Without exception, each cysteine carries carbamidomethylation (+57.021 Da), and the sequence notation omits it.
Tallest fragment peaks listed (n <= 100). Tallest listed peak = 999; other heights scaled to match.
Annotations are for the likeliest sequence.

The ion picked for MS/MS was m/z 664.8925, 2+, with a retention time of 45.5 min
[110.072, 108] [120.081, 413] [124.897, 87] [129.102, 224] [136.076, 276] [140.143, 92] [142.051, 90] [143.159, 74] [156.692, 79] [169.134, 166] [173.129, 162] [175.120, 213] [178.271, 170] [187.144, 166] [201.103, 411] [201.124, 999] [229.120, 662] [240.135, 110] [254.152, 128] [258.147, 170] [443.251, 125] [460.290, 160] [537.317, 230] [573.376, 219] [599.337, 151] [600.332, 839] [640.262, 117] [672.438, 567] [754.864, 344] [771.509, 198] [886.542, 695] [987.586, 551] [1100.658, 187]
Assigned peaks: a2 (201.124) | y8 (886.542) | b2 (229.120) | y6 (672.438) | y9 (987.586) | y5 (573.376) | y1 (175.120) | y7 (771.509) | y10 (1100.658) | y4 (460.290) | b4 (443.251)
Best candidate: DILTDVVIVVSR (confidence 99%)
Mods: none; Mass error: -0.5 ppm; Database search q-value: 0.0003; From protein: B-cell lymphoma 6 protein (BCL6, P41182); Organism: Homo sapiens; Observed mass: 1327.770 Da

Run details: The sample was prepared from Homo sapiens. The study maps post-translational modification sites of the transcriptional repressor BCL6 and identifies its interacting proteins. BCL6 immunocomplexes were separated by gel, and the BCL6 band was excised and analysed by mass spectrometry. Sample conditions: material: BCL6 immunocomplex gel band; extract: BCL6 immunoprecipitation, in-gel trypsin digest; treatment: bait: BCL6. Peptides were generated by digestion with trypsin. Instrument = Orbitrap Fusion Lumos; fragmentation = HCD.